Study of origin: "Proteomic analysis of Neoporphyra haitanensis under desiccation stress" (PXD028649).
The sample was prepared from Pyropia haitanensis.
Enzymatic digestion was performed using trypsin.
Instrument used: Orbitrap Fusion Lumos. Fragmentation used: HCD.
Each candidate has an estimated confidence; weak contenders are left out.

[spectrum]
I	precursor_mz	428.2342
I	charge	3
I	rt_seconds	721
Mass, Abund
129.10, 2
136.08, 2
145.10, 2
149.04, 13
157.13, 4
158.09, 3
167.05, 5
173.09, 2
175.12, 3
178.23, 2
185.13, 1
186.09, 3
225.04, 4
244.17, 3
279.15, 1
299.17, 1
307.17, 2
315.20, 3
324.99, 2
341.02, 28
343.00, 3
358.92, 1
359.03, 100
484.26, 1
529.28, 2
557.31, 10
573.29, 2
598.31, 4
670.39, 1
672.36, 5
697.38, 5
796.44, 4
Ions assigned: 175.12 is y1 +R | 484.26 is y4 +ATH | 598.31 is y5 +N | 697.38 is y6 +V | 796.44 is y7 +V | 173.09 is b2 +AT | 158.09 is y1-17 | 145.10 is a2
Best candidate: ATGASVVVNATHR (90%)
Modified residues: none | Formula: C53H91N19O18 | Calculated monoisotopic mass: 1281.6789 Da | Precursor error: +1.4 ppm | Backbone bonds with an ion: 6 of 12 | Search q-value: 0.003 | From protein: Uncharacterized protein (I4F81_005687, A0ACC3BZ39) | Precursor neutral mass: 1281.681 Da | Order not shown by the fragments: A1-T2, G3-V6, A10-H12